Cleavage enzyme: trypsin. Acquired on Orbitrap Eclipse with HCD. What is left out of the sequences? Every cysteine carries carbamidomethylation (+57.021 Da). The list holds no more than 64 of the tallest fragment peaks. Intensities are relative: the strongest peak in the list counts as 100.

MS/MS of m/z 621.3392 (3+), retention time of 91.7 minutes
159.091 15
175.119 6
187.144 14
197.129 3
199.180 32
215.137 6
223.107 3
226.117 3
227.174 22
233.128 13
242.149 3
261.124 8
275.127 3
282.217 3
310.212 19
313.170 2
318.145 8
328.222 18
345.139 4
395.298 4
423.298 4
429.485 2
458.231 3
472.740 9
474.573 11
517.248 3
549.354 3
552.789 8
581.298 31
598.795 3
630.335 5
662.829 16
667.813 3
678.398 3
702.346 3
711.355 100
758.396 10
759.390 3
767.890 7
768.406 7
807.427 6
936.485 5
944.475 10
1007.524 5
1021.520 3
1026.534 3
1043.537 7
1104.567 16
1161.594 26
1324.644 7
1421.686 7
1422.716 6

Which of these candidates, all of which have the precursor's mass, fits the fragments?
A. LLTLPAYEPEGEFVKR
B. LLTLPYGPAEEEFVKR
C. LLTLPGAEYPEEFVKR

B, sequence LLTLPYGPAEEEFVKR. The counts of b and y ions that match are 10 for A, 17 for B and 12 for C.

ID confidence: 99%
Fragment ions: {"y12++": 711.355, "a2": 199.180, "y10++": 581.298, "y10": 1161.594, "b2": 227.174, "b3-H2O": 310.212, "b3": 328.222, "y9": 1104.567, "y11++": 662.829, "internal-LT-CO": 187.144, "internal-PY-CO": 233.128, "internal-PYG": 318.145, "internal-PY": 261.124, "y9++": 552.789, "y11": 1324.644, "y12": 1421.686, "y13++": 767.890, "y6": 807.427, "internal-LT": 215.137, "y1": 175.119, "y7": 936.485, "y8": 1007.524, "b4-H2O": 423.298, "y4": 549.354, "y13-NH3++": 759.390, "internal-LT-H2O": 197.129, "y5": 678.398, "internal-GPA": 226.117, "y12-H2O++": 702.346}
Further peaks fit a co-eluting peptide: HHEILQWVLQTDSQQ (3+, m/z 621.31): b2 275.127, b4 517.248, b5 630.335, b6 758.396, b7 944.475, b8 1043.537